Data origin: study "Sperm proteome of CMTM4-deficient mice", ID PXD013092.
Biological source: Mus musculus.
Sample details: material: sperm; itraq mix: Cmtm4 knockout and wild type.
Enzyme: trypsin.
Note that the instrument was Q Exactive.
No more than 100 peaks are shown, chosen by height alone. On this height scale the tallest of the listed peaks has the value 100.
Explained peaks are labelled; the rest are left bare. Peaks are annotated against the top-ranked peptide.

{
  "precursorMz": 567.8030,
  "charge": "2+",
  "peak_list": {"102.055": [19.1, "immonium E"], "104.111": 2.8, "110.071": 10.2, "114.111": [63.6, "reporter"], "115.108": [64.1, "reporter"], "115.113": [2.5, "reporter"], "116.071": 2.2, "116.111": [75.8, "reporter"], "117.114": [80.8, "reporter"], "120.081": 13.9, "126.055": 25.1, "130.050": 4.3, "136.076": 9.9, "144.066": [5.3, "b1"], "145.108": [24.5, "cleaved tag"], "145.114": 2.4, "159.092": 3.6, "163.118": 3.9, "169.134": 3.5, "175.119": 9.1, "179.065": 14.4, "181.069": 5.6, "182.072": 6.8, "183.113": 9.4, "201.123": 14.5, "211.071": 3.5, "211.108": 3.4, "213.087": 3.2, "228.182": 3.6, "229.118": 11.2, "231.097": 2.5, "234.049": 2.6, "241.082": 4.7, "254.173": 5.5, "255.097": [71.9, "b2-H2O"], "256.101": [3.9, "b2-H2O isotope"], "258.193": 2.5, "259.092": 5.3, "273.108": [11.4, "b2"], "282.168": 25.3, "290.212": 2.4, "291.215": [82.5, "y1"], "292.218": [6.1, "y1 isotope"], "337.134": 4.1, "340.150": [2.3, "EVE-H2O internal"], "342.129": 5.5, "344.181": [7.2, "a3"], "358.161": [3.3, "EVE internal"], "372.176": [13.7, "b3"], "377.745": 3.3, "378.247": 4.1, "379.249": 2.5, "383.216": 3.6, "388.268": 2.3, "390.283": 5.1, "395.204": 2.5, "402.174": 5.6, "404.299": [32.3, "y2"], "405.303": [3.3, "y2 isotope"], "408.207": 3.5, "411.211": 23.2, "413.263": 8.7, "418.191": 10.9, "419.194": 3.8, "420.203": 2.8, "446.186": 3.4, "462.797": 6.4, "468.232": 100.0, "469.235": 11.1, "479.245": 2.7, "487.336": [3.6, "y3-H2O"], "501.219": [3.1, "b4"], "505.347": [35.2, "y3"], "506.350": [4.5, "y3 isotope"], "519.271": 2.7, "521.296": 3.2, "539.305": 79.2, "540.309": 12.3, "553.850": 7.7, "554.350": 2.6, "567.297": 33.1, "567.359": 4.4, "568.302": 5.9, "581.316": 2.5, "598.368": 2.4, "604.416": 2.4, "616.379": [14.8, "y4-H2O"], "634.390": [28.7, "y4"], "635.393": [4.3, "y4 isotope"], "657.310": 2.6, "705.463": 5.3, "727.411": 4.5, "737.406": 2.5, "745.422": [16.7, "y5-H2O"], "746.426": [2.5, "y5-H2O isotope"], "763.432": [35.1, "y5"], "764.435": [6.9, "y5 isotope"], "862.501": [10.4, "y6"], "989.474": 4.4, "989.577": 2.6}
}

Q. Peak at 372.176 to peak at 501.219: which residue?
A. The gap equals 129.043 and corresponds to glutamate (E), which has a residue mass of 129.043.

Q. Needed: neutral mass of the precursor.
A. (m/z − 1.00728) × 2 = 1133.591 Da.

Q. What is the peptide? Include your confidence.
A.
* (ac)-TEVEETLK(itraq4) - 99%

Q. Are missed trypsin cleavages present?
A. Zero missed sites.

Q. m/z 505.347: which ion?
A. At m/z 505.347: y3, corresponding to the last 3 residues (TLK), charge 1+.